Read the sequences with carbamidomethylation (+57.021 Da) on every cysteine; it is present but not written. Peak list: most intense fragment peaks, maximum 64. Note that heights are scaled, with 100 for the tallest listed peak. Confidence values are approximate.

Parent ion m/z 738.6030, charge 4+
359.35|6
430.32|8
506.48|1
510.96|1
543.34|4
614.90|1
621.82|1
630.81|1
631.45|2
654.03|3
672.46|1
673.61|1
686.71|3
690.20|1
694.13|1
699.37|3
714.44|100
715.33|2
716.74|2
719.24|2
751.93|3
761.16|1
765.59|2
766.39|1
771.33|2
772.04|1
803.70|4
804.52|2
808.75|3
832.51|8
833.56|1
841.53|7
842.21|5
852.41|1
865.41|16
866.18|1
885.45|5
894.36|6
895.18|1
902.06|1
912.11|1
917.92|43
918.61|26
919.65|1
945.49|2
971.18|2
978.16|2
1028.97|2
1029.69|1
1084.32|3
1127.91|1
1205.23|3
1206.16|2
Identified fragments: 359.35 = y3+; 430.32 = y4+; 543.34 = y5+; 945.49 = y17++; 1028.97 = y18++; 917.92 = y25+++; 699.37 = b7+; 1084.32 = b20++; 1205.23 = b22++; 865.41 = b24+++; 832.51 = y22+++ or b24-H3PO4+++; 714.44 = p-H3PO4++++
Putative peptide: SLAGKLEPVS(ph)PPS(ph)PPHADPELELAPSR
How sure: 98%
Modified residues: phosphorylation on S10 and phosphorylation on S13 | Elemental formula: C124H201N33O46P2 | Theoretical neutral mass: 2950.3879 Da | Mass error: -1.7 ppm | Explained intensity: 65% | Bonds covered: 8 of 26 | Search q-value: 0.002 | Protein's organism: Mus musculus | Order taken from the database: S1-L2, A3-E7, P8-V9, P11-E20, L21-E22, P25-R27

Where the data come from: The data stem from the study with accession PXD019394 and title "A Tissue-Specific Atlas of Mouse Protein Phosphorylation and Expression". The origin of the sample is Mus musculus. Conditions of this sample: run type: fraction series; material: testis; extract: phosphopeptides, SCX-IMAC enrichment; fraction: 8. The enzyme used for digestion was trypsin. Tandem mass spectra were obtained on LTQ Orbitrap by means of CID fragmentation. Fragment tolerance: 0.5 m/z.